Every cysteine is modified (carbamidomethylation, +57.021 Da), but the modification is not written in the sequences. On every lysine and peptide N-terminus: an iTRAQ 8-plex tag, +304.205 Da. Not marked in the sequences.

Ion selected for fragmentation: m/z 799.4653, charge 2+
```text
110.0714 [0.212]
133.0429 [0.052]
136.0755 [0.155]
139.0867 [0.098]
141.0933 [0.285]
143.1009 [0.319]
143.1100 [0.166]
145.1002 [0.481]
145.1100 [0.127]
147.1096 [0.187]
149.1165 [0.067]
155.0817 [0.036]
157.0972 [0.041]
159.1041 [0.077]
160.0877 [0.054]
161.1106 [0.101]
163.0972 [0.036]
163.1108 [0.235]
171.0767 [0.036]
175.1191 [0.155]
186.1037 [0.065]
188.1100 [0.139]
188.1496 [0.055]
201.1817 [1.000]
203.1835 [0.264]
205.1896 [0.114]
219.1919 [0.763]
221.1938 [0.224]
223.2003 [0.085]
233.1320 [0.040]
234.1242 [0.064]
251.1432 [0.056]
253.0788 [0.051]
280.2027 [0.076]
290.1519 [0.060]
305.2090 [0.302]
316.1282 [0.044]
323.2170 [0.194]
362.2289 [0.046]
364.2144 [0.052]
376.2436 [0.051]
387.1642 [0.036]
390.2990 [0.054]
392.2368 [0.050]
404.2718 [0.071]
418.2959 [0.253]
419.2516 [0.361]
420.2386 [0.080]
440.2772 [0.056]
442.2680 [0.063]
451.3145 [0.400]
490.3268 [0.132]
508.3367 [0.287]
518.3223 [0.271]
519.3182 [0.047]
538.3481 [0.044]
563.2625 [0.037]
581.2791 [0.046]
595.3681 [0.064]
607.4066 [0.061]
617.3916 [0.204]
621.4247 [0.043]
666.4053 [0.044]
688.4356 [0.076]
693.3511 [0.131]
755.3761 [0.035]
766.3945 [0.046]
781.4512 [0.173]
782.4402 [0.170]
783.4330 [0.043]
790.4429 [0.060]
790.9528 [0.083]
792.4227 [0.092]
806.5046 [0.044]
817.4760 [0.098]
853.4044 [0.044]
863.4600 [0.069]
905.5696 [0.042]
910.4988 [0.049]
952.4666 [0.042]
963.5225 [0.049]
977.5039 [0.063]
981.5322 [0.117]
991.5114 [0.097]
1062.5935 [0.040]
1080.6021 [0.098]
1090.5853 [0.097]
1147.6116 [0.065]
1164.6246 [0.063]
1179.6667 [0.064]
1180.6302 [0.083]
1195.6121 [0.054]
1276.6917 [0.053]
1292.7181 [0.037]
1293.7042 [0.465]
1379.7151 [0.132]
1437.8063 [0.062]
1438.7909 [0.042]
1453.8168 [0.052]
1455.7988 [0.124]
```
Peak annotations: 451.3145 y1 | 419.2516 b1 | 508.3367 y2 | 518.3223 b2 | 617.3916 b3 | 781.4512 y4 | 490.3268 a2 | 981.5322 y6 | 1080.6021 y7 | 817.4760 b5 | 1090.5853 b7 | 790.9528 precursor-NH3^2 | 688.4356 b4 | 1147.6116 b8 | 1179.6667 y8 | 977.5039 b6 | 790.4429 precursor-H2O^2 | 133.0429 C(cam) immonium | 910.4988 y5 | 963.5225 y6-H2O | 621.4247 y3 | 1062.5935 y7-H2O
Best candidate: NVVAECLGK
Estimated confidence: 99%
Lower-ranked matches: -
Modifications: only the fixed ones | Chemical formula: C55[13C]14H120N18[15N]2O20S | Calculated mass: 1596.9119 Da | Share of listed intensity explained: 23% | Backbone bonds with an ion: 8 of 8 | Source protein: TATA-binding protein interacting (TIP20) domain-containing protein (C7M84_018283, A0A423SHU4) | Precursor neutral mass: 1596.916 Da | Order not shown by the fragments: none

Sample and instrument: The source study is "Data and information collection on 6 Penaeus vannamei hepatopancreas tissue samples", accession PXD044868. Taxon: Penaeus vannamei. Recorded for this sample: material: hepatopancreas; treatment: white spot syndrome virus infection; time: 12 h post infection. Proteins were cut into peptides with trypsin. Acquisition instrument: Q Exactive HF.